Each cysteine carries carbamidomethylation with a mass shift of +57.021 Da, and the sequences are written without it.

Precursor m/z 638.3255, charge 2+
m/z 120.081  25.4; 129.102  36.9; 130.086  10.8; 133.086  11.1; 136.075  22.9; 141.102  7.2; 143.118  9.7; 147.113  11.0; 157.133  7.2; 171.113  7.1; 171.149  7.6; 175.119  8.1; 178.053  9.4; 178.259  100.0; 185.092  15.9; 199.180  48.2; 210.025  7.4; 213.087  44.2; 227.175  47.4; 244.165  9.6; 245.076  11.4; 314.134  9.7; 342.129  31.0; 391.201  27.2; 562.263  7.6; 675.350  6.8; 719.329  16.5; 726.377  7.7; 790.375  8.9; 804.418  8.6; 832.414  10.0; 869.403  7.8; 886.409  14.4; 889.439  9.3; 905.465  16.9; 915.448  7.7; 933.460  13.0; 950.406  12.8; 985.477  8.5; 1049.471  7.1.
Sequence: LLVCDLGNPM[Oxidation]K (confidence 99%)
Molecular formula: C54H94N14O17S2 | Calculated mass: 1274.6363 Da | Error: +0.1 ppm | Intensity explained: 37% | Bond coverage: 7 of 10 | Source protein: Integrin alpha-5 (ITGA5, P08648) | Residues: 728-738 | Organism: Homo sapiens | Precursor neutral mass: 1274.636 Da
Identified fragments: 199.18: a2 | 227.18: b2 | 129.10: y1-H2O | 391.20: y3 | 886.41: y8-CH4SO | 950.41: y8 | 147.11: y1 | 130.09: y1-NH3 | 790.38: y7 | 985.48: y9-CH4SO | 726.38: y7-CH4SO | 562.26: y5 | 1049.47: y9 | 675.35: y6

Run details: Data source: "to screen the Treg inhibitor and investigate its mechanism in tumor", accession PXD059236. Species sampled: Homo sapiens. Conditions of this sample: strain: HEK293T expressing RUNX1-Clu-Myc; genotype: overexpression of RUNX1-Clu-Myc; treatment: MG132 then Lanatoside C; dose: MG132 5 µM; time: MG132 1 h, then Lanatoside C 6 h. Protease: trypsin. Acquisition: HCD on Orbitrap Fusion Lumos.